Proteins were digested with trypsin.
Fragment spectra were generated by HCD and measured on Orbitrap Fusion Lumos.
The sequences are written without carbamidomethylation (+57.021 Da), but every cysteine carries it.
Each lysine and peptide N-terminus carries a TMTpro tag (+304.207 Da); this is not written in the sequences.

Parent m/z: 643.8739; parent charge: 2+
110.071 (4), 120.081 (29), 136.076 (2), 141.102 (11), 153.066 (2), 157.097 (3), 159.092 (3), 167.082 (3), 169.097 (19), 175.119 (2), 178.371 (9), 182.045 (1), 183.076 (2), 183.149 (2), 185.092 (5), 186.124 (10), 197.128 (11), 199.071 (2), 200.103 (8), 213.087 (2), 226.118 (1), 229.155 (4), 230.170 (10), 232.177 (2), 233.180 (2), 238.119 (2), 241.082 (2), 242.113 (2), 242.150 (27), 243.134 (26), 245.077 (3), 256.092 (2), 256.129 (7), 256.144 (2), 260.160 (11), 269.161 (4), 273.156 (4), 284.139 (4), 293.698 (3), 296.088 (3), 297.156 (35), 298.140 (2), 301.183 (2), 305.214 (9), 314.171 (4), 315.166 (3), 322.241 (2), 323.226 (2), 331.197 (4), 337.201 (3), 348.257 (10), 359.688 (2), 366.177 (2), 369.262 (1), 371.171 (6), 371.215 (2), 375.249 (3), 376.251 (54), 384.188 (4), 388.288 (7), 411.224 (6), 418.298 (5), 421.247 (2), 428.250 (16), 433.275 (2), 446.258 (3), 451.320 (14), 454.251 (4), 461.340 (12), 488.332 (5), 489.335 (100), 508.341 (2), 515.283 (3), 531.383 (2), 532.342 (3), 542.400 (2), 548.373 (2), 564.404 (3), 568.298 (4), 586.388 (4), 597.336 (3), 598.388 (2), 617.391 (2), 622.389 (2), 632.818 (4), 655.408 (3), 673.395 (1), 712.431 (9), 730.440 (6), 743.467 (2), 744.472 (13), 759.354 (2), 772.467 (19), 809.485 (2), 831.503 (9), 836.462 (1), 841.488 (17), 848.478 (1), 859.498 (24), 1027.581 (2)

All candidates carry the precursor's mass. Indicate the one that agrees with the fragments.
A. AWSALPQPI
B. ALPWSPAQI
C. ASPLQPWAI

B, which is ALPWSPAQI. Tally of matched b and y ions: 2 for A, 10 for B and 1 for C.

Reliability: secure
Identified fragments: PA-CO internal 141.102 | SP-CO internal 157.097 | immonium W 159.092 | SP-H2O internal 167.082 | PA internal 169.097 | SP internal 185.092 | AQ internal 200.103 | SPA-H2O internal 238.119 | y2-H2O 242.150 | y2-NH3 243.134 | SPA internal 256.129 | PW-CO internal 256.144 | y2 260.160 | PW internal 284.139 | PAQ internal 297.156 | intact tag 305.214 | y3-NH3 314.171 | y3 331.197 | a1 348.257 | PWS internal 371.171 | b1 376.251 | SPAQ internal 384.188 | y4-NH3 411.224 | y4 428.250 | a2 461.340 | b2 489.335 | y5 515.283 | b3 586.388 | a4 744.472 | b4 772.467 | a5 831.503 | b5-H2O 841.488 | b5 859.498 | b7 1027.581